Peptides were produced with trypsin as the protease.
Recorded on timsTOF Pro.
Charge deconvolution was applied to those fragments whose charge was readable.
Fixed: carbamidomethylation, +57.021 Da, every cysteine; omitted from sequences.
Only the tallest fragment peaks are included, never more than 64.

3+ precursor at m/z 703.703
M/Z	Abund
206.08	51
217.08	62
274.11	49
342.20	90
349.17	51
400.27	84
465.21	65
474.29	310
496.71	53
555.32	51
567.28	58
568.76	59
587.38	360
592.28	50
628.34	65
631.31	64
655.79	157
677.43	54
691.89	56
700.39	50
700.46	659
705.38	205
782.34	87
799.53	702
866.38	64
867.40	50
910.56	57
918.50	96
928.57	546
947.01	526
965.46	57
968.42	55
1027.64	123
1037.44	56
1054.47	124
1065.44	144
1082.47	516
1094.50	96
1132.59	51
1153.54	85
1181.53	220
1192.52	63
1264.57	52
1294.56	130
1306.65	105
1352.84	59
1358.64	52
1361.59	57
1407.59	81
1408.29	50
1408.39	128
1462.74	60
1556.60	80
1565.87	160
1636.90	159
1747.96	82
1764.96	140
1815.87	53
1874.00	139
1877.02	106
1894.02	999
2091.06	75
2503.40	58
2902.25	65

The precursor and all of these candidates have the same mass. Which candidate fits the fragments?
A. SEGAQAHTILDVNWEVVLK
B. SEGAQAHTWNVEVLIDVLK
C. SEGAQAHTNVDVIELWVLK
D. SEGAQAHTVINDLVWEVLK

SEGAQAHTWNVEVLIDVLK, labeled B.

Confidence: 99%
What each peak is: 217.08 [b2] | 274.11 [b3] | 342.20 [internal EVL] | 400.27 [y7++] | 474.29 [y4] | 587.38 [y5] | 655.79 [b12++] | 700.46 [y6] | 782.34 [b8] | 799.53 [y7] | 910.56 [y8-H2O] | 918.50 [y16++] | 928.57 [y8] | 947.01 [y17++] | 968.42 [b9] | 1027.64 [y9] | 1054.47 [a10] | 1065.44 [b10-NH3] | 1082.47 [b10] | 1153.54 [a11] | 1181.53 [b11] | 1565.87 [y13] | 1636.90 [y14] | 1764.96 [y15]